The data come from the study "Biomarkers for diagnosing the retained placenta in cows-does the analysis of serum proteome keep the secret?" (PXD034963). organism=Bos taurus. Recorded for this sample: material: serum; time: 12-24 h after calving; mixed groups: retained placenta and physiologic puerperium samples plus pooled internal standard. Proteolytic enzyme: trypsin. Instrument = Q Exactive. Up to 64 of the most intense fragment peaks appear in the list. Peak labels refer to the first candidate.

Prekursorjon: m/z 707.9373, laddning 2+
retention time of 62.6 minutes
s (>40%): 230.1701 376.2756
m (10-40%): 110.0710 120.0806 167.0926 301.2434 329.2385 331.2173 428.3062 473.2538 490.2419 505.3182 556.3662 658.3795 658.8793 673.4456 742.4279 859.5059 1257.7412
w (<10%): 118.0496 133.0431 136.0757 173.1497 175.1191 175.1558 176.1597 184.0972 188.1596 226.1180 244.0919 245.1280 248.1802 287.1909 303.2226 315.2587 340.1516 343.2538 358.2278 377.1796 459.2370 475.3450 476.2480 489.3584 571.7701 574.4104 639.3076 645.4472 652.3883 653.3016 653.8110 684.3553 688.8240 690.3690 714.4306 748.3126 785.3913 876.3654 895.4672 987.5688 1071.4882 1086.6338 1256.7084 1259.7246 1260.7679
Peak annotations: 376.2756 [y1 +K(tmt)], 489.3584 [y2 +L], 673.4456 [y4 +PS], 859.5059 [y6 +GE], 987.5688 [y7 +Q], 1086.6338 [y8 +V], 329.2385 [b1 +(tmt)-V], 428.3062 [b2 +V], 556.3662 [b3 +Q], 742.4279 [b5 +GE], 301.2434 [a1], 714.4306 [a5], 230.1701 [intact tag]
Call: (tmt)-VVQGEPSLK(tmt) - secure
Modifications: a TMT 6/10/11-plex tag on the N-terminus and a TMT 6/10/11-plex tag on K9; Precursor mass error: +0.2 ppm; Cleavages seen: 6 of 8; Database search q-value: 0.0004; Source protein: Polymeric immunoglobulin receptor (PIGR, P81265); Protein's organism: Bos taurus